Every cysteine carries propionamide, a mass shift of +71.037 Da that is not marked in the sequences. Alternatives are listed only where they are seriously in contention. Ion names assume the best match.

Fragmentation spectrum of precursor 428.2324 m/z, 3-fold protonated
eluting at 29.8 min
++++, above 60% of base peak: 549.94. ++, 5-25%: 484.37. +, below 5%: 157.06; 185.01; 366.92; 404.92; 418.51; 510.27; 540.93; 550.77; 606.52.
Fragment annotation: 157.06 (a2); 185.01 (b2); 366.92 (y10+++); 404.92 (y11+++); 484.37 (y9++); 510.27 (y4); 549.94 (y10++)
Best candidate: AIMVTGSLPEHK (90%)
Modifications: none
Molecular formula: C56H95N15O17S
Theoretical neutral mass: 1281.6751 Da
Precursor mass error: +0.2 ppm
Intensity explained: 95%
Neutral mass: 1281.675 Da
Stretches of unproven order: V4-L8, P9-K12

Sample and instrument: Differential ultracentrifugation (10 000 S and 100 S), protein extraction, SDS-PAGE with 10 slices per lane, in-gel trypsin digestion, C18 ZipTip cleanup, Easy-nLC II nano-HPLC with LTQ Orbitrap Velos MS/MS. Recorded for this sample: run type: fraction series; organism: Methanosaeta and Candidatus Velamenicoccus archaeovorus (enrichment culture); material: cells; medium: methanogenic medium with limonene as carbon source; fraction: gel slice 10. The proteins had been digested by trypsin. Setup: LTQ Orbitrap Velos, CID. MS2 resolution: low (0.5 m/z tolerance).